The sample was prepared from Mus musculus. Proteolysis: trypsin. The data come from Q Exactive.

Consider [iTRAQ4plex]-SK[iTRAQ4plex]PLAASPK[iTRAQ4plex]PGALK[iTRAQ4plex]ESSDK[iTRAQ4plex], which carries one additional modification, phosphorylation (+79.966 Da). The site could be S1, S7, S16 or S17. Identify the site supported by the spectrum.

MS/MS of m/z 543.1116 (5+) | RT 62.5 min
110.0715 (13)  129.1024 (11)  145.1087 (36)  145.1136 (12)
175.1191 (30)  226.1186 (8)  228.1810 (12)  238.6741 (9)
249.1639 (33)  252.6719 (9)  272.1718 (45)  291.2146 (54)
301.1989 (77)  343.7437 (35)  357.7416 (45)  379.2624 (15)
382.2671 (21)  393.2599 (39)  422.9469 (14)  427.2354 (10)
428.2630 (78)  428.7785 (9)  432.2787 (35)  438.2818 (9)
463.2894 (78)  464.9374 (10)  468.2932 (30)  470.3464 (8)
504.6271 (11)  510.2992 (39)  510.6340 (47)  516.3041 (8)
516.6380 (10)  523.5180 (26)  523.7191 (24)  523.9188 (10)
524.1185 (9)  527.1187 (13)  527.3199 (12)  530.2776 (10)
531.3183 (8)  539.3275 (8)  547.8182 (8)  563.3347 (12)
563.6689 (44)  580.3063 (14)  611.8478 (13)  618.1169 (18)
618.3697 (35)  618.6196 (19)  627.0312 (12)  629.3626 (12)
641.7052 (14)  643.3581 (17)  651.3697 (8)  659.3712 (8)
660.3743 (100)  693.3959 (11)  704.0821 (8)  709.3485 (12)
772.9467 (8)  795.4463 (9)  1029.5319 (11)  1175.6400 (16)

S7 bears the modification, and the peptide is [iTRAQ4plex]-SK[iTRAQ4plex]PLAAS[Phospho]PK[iTRAQ4plex]PGALK[iTRAQ4plex]ESSDK[iTRAQ4plex]. b(3)++ at 301.1989, b(4)++ at 357.7416 and b(5)++ at 393.2599 will fit S7 but will not fit S1. Agreement with y(12)+++ at 563.6689, y(4)+ at 580.3063 and y(10)++ at 660.3743 is found for S7 but not for S16. There is a fit between y(12)+++ at 563.6689, y(4)+ at 580.3063 and y(10)++ at 660.3743 and S7, and none between y(12)+++ at 563.6689, y(4)+ at 580.3063 and y(10)++ at 660.3743 and S17.

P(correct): 99%
Peaks accounted for:
145.11 → intact tag
226.12 → int(PGA)
252.67 → b(2)++
291.21 → y(1)+
301.20 → b(3)++
357.74 → b(4)++
393.26 → b(5)++
428.78 → b(6)++
463.29 → b(7)-H3PO4++
464.94 → b(9)+++
523.52 → parent-H3PO4^5
523.72 → parent-H3PO4^5 isotope
523.92 → parent-H3PO4^5 2nd isotope
524.12 → parent-H3PO4^5 3rd isotope
531.32 → y(11)+++
547.82 → y(7)++
563.67 → y(12)+++
580.31 → y(4)+
611.85 → y(9)++
651.37 → y(10)-H2O++
660.37 → y(10)++
709.35 → y(5)+